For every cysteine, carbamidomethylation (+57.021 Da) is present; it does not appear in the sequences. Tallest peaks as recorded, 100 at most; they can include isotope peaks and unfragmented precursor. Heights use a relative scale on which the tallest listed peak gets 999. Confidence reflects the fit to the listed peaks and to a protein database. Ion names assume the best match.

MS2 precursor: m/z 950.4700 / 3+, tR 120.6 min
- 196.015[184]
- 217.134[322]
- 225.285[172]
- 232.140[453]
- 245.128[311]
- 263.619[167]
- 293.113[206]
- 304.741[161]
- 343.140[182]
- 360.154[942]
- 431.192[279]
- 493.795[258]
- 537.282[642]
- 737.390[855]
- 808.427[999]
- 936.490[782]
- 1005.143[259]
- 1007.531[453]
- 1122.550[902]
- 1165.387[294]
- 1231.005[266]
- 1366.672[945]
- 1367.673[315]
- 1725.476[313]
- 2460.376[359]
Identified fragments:
  245.13 b2-H2O
  293.11 YE internal
  360.15 b3-NH3
  431.19 APFD internal
  537.28 y4
  737.39 y6
  808.43 y7
  936.49 y8
  1007.53 y9
  1122.55 y10
  1366.67 y12
  1367.67 y12 M+1
Top hit: YVNLGLCSLVYEAPFDAQASLYQAR picked at isotope +1 0.80 or YVN[+0.9840]LGLCSLVYEAPFDAQASLYQAR 0.05
Source protein: Mitochondrial import inner membrane translocase subunit Tim29 (TIMM29, Q9BSF4) | Position in protein: 124-148 | Protein's organism: Homo sapiens | Neutral mass: 2848.388 Da (M+1 peak)

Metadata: Sample source (organism): Homo sapiens. Sample conditions: material: cultured cells; fraction: HILIC fraction 12. Digestion protease: trypsin. Spectra were acquired by HCD fragmentation.